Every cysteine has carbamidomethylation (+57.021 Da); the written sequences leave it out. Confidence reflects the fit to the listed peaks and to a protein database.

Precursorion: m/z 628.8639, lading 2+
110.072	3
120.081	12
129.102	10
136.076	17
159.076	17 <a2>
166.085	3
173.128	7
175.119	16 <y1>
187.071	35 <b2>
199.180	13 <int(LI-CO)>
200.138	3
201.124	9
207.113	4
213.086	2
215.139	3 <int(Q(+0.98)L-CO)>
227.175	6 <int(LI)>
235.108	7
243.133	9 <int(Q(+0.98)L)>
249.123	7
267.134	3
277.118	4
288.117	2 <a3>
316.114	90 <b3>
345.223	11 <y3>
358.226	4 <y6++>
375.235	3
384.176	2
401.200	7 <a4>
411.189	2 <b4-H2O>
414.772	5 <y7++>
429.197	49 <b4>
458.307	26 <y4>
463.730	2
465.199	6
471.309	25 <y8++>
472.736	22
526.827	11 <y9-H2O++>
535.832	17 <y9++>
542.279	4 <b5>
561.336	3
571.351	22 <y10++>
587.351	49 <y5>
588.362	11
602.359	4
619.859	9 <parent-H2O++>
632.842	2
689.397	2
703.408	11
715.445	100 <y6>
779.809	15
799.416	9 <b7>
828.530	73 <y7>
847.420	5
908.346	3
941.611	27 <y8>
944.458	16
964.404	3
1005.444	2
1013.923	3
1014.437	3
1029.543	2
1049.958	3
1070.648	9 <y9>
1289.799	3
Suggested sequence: DAQ(+0.98)LIKELGLR [firm, 99%]
Chemical formula: C55H97N15O18; Theoretical neutral mass: 1255.7136 Da; Matched intensity: 75%; Protein's organism: Homo sapiens; Residues the ladder does not order: G9-L10

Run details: Taxonomy: Homo sapiens. Protein digestion was performed with trypsin. The fragments were produced by HCD.